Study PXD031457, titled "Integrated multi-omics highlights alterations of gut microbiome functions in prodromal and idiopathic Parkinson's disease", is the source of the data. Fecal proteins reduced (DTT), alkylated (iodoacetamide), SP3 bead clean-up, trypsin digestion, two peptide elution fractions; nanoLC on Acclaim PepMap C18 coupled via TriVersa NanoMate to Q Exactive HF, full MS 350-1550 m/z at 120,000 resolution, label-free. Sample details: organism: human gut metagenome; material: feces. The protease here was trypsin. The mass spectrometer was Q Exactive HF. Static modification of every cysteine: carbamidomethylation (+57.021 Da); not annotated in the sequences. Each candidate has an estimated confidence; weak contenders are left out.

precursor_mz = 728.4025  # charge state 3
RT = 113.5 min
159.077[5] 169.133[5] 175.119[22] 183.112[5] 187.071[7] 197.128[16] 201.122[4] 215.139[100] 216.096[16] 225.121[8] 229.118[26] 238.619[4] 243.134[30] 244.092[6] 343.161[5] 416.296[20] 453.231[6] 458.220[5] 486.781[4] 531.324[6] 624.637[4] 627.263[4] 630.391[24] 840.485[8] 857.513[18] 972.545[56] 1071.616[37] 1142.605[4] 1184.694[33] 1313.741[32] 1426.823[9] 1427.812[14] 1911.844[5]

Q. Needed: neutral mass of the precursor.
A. 2182.186 Da; that is (m/z − 1.00728) times 3.

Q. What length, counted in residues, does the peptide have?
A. A total of 19 residues.

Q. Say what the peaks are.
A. y1 (175.119), y3 (416.296), y4 (531.324), y5 (630.391), y7 (857.513), y8 (972.545), y8^2+ (486.781), y9 (1071.616), y10 (1184.694), y11 (1313.741), y12 (1426.823), b2 (243.134), y7-17 (840.485), b2-18 (225.121), b4-18 (453.231), a2 (215.139), internal AS (159.077), internal DA (187.071), internal ID-28 (201.122), internal SQ (216.096), internal ID (229.118), internal DQ (244.092), internal VDQ (343.161), internal SQLE (458.220)

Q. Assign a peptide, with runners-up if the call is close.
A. EIIDASQLELVDQVVDIKR
Confidence: secure

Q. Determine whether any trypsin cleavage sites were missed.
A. Yes, 1; the enzyme did not cut after K18.

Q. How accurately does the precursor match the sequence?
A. Error +0.5 ppm vs. calculated m/z 728.4021.

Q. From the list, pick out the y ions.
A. y1, y3, y4, y5, y7, y8, y9, y10, y11 and y12.

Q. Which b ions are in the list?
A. b2.